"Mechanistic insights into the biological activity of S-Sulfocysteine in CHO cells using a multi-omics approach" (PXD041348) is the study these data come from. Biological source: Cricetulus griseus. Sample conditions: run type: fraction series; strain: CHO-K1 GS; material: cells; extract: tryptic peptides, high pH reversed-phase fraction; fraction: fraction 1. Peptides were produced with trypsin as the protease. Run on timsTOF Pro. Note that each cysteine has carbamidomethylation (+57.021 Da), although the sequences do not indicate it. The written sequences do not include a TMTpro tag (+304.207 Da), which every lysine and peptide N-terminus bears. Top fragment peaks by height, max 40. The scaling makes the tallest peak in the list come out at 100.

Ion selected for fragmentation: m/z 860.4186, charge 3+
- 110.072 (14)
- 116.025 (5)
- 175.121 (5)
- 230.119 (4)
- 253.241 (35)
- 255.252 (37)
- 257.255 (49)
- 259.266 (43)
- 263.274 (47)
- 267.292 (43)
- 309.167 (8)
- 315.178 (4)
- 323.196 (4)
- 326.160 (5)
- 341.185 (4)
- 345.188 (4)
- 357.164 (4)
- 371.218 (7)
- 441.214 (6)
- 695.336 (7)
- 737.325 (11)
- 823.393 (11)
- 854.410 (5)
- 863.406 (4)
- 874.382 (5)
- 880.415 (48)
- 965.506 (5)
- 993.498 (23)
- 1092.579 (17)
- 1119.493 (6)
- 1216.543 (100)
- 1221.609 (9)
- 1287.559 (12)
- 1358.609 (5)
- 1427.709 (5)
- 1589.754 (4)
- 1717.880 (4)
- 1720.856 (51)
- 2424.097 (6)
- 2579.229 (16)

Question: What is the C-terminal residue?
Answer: R = arginine.

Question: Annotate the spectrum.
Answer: immonium H (110.072); y1+ (175.121); b3+ (695.336); y6+ (737.325); b4+ (823.393); prec-H2O+++ (854.410); y7+ (874.382); b5+ (880.415); a6+ (965.506); b6+ (993.498); y10+ (1119.493); y11+ (1216.543); b8+ (1221.609); y13+ (1358.609); prec+ (2579.229)

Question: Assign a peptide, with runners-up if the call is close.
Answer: CETQGLVEAAPGTSHSDTVCR
Conf.: 90%

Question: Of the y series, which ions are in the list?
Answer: y1, y6, y7, y10, y11 and y13.

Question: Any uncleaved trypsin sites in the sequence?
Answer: None were missed.

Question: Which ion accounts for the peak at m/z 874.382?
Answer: The ion y7+ gives the peak at m/z 874.382; it corresponds to the last 7 residues (HSDTVCR), charge 1+.